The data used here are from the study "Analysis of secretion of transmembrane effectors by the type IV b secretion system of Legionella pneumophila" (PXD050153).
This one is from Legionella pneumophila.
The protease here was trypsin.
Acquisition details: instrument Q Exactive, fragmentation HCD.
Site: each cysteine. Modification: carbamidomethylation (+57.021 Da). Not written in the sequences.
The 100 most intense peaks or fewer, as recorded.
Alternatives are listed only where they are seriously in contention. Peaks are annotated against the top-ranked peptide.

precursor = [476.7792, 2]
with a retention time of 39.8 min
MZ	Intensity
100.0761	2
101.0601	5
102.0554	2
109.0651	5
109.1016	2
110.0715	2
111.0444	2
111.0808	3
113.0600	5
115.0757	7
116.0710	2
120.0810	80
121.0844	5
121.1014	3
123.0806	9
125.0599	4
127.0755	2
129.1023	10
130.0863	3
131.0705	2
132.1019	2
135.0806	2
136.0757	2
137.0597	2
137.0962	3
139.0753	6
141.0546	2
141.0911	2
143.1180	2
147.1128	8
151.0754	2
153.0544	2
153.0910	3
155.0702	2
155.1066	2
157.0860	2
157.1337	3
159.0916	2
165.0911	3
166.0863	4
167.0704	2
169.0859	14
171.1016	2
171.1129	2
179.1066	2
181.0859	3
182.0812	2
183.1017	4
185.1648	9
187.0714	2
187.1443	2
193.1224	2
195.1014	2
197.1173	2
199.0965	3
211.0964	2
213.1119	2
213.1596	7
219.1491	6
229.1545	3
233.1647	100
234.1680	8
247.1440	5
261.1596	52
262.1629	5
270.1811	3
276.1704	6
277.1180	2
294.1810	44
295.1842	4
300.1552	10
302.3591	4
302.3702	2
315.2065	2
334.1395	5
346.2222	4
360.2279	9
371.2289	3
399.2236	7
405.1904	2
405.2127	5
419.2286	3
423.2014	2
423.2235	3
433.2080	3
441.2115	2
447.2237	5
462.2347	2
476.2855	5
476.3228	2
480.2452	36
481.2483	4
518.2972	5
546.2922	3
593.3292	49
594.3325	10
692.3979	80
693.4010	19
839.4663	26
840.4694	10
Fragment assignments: 147.1128 y1 +K, 294.1810 y2 +F, 423.2235 y3 +E, 480.2452 y4 +G, 593.3292 y5 +L, 692.3979 y6 +V, 839.4663 y7 +F, 261.1596 b2 +LF, 360.2279 b3 +V, 129.1023 y1-H2O, 130.0863 y1-NH3, 276.1704 y2-H2O, 405.2127 y3-H2O, 462.2347 y4-H2O, 233.1647 a2, 143.1180 internal LG-CO, 171.1129 internal LG, 185.1648 internal VL-CO, 187.0714 internal GE, 213.1596 internal VL, 219.1491 internal FV-CO, 247.1440 internal FV, 270.1811 internal VLG, 277.1180 internal EF, 300.1552 internal LGE, 334.1395 internal GEF, 399.2236 internal VLGE, 447.2237 internal LGEF, 102.0554 Imm-E, 120.0810 Imm-F, 121.0844 Imm-F M+1, 234.1680 a2 M+1, 262.1629 b2 M+1, 295.1842 y2 M+1, 481.2483 y4 M+1, 594.3325 y5 M+1, 693.4010 y6 M+1, 840.4694 y7 M+1
Proposed peptides:
  LFVLGEFK - 99%
PTMs: none
Chemical formula: C48H73N9O11
Monoisotopic mass: 951.5430 Da
Intensity explained: 77%
Cleavages seen: 7 of 7
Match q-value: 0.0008
Protein match: Uncharacterized protein (Q9RDY7)
Position in protein: 242-249
Observed mass: 951.544 Da
Residues whose order the peaks leave open: none